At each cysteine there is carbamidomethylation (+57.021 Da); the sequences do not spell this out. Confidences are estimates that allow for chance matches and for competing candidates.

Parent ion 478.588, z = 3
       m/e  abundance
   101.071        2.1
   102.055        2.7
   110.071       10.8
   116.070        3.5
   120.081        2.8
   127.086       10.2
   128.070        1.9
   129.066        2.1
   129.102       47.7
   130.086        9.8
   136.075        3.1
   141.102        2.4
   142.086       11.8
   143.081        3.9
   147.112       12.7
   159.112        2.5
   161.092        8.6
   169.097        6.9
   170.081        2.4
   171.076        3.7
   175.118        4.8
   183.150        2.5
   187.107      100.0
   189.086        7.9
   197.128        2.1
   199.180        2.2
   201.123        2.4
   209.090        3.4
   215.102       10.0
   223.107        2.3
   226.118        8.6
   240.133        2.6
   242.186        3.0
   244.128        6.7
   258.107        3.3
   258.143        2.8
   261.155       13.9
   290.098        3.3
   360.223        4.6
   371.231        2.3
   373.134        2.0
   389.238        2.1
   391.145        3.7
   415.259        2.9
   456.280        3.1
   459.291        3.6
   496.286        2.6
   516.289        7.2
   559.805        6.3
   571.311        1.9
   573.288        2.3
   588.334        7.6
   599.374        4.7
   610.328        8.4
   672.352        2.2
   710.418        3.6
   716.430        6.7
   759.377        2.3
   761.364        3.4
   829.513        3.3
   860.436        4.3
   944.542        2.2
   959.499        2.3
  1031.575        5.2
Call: DVTSSDLKEVVNK [99%]
PTMs: none | Elemental formula: C60H104N16O24 | Backbone bonds with an ion: 11 of 12 | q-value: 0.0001 | Neutral mass: 1432.742 Da | Residues whose order the peaks leave open: D1-V2
Ions assigned:
y1+ 147.112
y2+ 261.155
y3+ 360.223
y4+ 459.291
y5+ 588.334
y6+ 716.430
y7+ 829.513
y7++ 415.259
y8+ 944.542
y9+ 1031.575
y9++ 516.289
y10++ 559.805
y11++ 610.328
b2+ 215.102
y1-H2O+ 129.102
y1-NH3+ 130.086
y2-NH3+ 244.128
y5-NH3+ 571.311
a2+ 187.107
internal TS-CO 161.092
internal TS-H2O 171.076
internal TS 189.086
internal VT 201.123
internal KE-H2O 240.133
internal LK 242.186
internal KE 258.143
internal SSD 290.098
internal LKE 371.231
internal TSSD 391.145
internal KEVV 456.280
immonium E 102.055

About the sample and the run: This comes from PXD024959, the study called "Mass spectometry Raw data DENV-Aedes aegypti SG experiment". Species listed for the study: Aedes aegypti and Dengue virus. Proteolysis: trypsin.